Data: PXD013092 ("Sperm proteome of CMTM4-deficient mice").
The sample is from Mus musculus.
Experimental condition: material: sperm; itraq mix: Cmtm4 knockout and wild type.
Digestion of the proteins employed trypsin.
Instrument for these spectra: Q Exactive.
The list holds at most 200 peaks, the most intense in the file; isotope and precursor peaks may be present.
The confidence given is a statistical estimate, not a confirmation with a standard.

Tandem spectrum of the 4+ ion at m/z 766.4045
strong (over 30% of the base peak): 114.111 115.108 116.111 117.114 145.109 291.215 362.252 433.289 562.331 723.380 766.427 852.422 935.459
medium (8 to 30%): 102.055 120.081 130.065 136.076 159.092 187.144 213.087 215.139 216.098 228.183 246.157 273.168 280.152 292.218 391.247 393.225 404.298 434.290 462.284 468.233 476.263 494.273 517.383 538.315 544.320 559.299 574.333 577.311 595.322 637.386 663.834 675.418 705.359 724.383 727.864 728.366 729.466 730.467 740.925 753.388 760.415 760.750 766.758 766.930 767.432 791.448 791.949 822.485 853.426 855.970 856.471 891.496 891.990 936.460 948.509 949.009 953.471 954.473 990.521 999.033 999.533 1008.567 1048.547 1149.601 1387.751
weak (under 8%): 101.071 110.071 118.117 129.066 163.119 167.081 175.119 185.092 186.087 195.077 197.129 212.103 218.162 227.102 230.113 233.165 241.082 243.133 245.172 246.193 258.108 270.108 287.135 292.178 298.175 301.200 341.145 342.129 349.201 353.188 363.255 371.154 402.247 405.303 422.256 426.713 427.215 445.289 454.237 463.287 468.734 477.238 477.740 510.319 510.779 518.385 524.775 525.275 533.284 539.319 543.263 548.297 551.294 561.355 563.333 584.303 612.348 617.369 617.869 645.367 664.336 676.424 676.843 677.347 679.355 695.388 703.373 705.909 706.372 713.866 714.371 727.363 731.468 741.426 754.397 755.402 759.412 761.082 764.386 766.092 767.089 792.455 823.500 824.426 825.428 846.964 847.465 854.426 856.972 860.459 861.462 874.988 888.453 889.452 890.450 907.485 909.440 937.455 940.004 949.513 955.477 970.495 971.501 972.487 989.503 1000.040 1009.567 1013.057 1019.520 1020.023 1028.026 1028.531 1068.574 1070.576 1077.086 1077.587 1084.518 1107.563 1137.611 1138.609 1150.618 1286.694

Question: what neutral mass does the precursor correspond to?
3061.589 Da; that is (m/z − 1.00728) times 4.

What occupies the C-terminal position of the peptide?
Lysine [K].

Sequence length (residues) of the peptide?
23 amino acid residues.

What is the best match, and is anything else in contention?
(itraq4)-TFTTQETITNAETAK(itraq4)EWFLEAAK(itraq4)
Reliability: 0.99

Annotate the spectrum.
101.071  immonium Q
102.055  immonium E
114.111  reporter ion
115.108  reporter ion
116.111  reporter ion
117.114  reporter ion
118.117  reporter ion 13C
120.081  immonium F
145.109  intact tag
159.092  immonium W
186.087  internal NA
187.144  internal TI-CO
197.129  internal TI-H2O
212.103  internal TQ-H2O
215.139  internal TI
216.098  internal TN
218.162  a1
230.113  internal TQ
243.133  internal LE
246.157  b1
258.108  internal QE
287.135  internal TNA
291.215  y1
292.218  y1 13C
362.252  y2
363.255  y2 13C
393.225  b2
402.247  internal K(itraq4)E
433.289  y3
434.290  y3 13C
445.289  internal TAK(itraq4)
476.263  b3-H2O
494.273  b3
544.320  y4-H2O
562.331  y4
563.333  y4 13C
574.333  internal ETAK(itraq4)
577.311  b4-H2O
595.322  b4
675.418  y5
676.424  y5 13C
695.388  a5
723.380  b5
724.383  b5 13C
740.925  y10++
741.426  y10++ 13C
791.448  y11++
791.949  y11++ 13C
792.455  y11++ 13C2
822.485  y6
824.426  a6
825.428  a6 13C
846.964  y12-H2O++
847.465  y12-H2O++ 13C
852.422  b6
853.426  b6 13C
854.426  b6 13C2
855.970  y12++
856.471  y12++ 13C
856.972  y12++ 13C2
891.496  y13++
891.990  y13++ 13C
935.459  b7-H2O
936.460  b7-H2O 13C
937.455  b7-H2O 13C2
940.004  y14-NH3++
948.509  y14++
949.009  y14++ 13C
949.513  y14++ 13C2
953.471  b7
954.473  b7 13C
955.477  b7 13C2
990.521  y15-NH3++
999.033  y15++
999.533  y15++ 13C
1000.040  y15++ 13C2
1008.567  y7
1009.567  y7 13C
1019.520  b16-NH3++
1020.023  b16-NH3++ 13C
1028.026  b16++
1028.531  b16++ 13C
1048.547  b8-H2O
1137.611  y8
1138.609  y8 13C
1149.601  b9-H2O

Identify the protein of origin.
Glucose-6-phosphate isomerase (Gpi, P06745), residues 212 to 234 (not unique: other genes encoding it, 1).